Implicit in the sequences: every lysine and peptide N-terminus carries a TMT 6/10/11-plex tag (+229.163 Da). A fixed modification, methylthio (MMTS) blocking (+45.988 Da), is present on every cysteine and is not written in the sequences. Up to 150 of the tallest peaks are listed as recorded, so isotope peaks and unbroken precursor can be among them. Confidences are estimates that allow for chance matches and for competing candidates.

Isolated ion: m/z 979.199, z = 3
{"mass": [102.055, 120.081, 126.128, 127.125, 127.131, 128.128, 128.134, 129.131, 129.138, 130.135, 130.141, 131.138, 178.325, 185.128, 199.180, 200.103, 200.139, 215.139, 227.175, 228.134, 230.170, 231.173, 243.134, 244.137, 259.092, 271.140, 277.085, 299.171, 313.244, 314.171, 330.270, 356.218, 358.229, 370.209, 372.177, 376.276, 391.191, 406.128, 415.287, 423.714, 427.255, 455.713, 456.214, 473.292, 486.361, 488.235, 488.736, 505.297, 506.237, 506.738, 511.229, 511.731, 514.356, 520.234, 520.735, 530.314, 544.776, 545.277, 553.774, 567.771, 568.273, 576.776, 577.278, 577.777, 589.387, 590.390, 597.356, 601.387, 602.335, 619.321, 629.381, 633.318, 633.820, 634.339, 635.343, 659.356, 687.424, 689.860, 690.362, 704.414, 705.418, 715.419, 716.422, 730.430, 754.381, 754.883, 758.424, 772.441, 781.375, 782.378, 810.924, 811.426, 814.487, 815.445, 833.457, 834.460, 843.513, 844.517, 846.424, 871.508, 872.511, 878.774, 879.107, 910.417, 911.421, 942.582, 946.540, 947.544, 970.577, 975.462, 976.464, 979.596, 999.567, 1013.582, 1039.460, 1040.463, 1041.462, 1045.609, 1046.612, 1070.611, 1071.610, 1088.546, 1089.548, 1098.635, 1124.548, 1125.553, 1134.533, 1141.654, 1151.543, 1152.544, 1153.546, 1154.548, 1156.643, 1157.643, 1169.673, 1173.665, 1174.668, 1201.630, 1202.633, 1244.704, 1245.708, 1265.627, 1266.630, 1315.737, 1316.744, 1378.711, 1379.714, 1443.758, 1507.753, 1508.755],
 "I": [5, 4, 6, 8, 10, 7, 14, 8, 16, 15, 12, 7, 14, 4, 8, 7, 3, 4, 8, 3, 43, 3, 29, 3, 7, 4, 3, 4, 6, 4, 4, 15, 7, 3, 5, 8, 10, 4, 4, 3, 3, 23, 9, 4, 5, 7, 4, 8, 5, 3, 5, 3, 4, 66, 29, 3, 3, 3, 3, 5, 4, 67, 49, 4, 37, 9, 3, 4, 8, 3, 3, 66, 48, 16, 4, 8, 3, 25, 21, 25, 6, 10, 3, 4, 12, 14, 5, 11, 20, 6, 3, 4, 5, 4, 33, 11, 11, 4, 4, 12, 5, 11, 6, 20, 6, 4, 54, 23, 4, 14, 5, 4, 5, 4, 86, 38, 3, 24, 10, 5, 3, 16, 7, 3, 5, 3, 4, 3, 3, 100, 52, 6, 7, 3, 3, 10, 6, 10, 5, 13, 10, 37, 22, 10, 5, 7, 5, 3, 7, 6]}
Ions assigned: y4 589.387, y5 704.414, y6 833.457, y7 946.540, y8 1045.609, y9 1173.665, y10 1244.704, y11 1315.737, y17(2+) 1013.582, b1 358.229, b2 505.297, b3 634.339, b4 781.375, b5 910.417, b6 1039.460, b7 1152.544, b8 1265.627, b9 1378.711, b10 1507.753, y6-H2O 815.445, y9-NH3 1156.643, b5-CH4SO 846.424, b6-CH4SO 975.462, b7-CH4SO 1088.546, b7-H2O 1134.533, b8-CH4SO 1201.630, b10-CH4SO 1443.758, a7 1124.548, internal LA 185.128, internal LI-CO 199.180, internal AQ 200.103, internal QV-CO 200.139, internal EL-CO 215.139, internal LI 227.175, internal QV 228.134, internal EL 243.134, internal EE 259.092, internal AAQ 271.140, internal EM[+15.9949] 277.085, internal AQV 299.171, internal ELA 314.171, internal ELI 356.218, internal AAQV 370.209, internal EEL 372.177, internal EM[+15.9949]E 406.128, internal KG 415.287, internal LELA 427.255, internal DK 473.292, internal KGV 514.356, internal DKG 530.314, internal EDK 602.335, internal DKGV 629.381, internal EDKG 659.356, internal LEDK 715.419, imm E 102.055, imm F 120.081, intact tag 230.170, tag reporter 126.128, tag reporter 127.125, tag reporter 127.131, tag reporter 128.128, tag reporter 128.134, tag reporter 129.131, tag reporter 129.138, tag reporter 130.135, tag reporter 130.141, tag reporter 131.138, intact tag 13C 231.173, internal EL 13C 244.137, y4 13C 590.390, b3 13C 635.343, y5 13C 705.418, internal LEDK 13C 716.422, b4 13C 782.378, y6 13C 834.460, b5 13C 911.421, y7 13C 947.544, b6-CH4SO 13C 976.464, b6 13C 1040.463, b6 13C2 1041.462, y8 13C 1046.612, b7-CH4SO 13C 1089.548, a7 13C 1125.553, b7 13C 1153.546, b7 13C2 1154.548, y9-NH3 13C 1157.643, y9 13C 1174.668, b8-CH4SO 13C 1202.633, y10 13C 1245.708, b8 13C 1266.630, y11 13C 1316.744, b9 13C 1379.714, b10 13C 1508.755
Candidate peptides:
* QFEM[+15.9949]EELILELAAQVLEDKGVG	firm, 99%
Elemental formula: C125[13C]8H217N27[15N]2O42S; Share of listed intensity explained: 64%; Cleavages seen: 18 of 21; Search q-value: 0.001; Taxon: Mus musculus; Specificity: one end was not made by the enzyme; Stretches of unproven order: K19-G22

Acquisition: organism=Mus musculus. Experimental condition: strain: C57BL/6J; material: quadriceps muscle; extract: TiO2 phosphopeptide enrichment (acetyl-lysine flow-through); sex: male; mixed groups: young, aged, aged + Corylin, pooled reference. The proteins were cleaved with trypsin. Instrument of acquisition: Orbitrap Fusion Lumos.